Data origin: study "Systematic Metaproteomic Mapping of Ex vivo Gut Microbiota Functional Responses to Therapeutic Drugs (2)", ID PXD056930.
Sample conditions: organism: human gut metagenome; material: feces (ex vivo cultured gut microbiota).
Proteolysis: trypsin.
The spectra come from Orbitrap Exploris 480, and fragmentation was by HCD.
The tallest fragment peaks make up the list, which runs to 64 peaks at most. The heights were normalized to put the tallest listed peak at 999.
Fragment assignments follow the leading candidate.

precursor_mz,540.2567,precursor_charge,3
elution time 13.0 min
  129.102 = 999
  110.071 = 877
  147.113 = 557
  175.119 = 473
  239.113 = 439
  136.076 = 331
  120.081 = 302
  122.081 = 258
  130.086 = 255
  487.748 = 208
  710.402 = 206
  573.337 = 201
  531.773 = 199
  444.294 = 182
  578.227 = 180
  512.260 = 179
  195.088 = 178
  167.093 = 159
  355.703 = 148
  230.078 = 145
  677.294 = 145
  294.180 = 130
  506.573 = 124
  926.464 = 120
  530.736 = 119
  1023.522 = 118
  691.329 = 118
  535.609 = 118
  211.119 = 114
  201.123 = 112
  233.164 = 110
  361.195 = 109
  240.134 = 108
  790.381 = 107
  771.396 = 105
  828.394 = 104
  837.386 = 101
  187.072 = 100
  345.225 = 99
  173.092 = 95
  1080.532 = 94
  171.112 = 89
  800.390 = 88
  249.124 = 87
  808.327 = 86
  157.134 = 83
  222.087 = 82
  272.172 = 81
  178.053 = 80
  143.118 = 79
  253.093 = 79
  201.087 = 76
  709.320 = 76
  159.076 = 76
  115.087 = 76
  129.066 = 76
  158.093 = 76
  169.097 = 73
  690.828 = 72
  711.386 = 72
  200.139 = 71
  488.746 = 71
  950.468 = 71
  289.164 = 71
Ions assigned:
ion	m/z
y1	175.12
y3	345.23
y4	444.29
y5	573.34
y6	710.40
y6²⁺	355.70
y8	926.46
y9	1023.52
y9²⁺	512.26
y10	1080.53
y13²⁺	690.83
y14³⁺	506.57
b2	239.11
y1-NH3	158.09
y10-H2O²⁺	531.77
b6-H2O	578.23
a2	211.12
Imm-H	110.07
y13²⁺+i	691.33
Proposed peptides:
1. THDNAGPTDHEVGIR [very high]
PTMs: none | Monoisotopic mass: 1617.7495 Da | Matched intensity: 38% | Backbone bonds with an ion: 10 of 14 | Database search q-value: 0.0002 | Order not fixed by the main ion series: D3-A5, T8-D9, G13-I14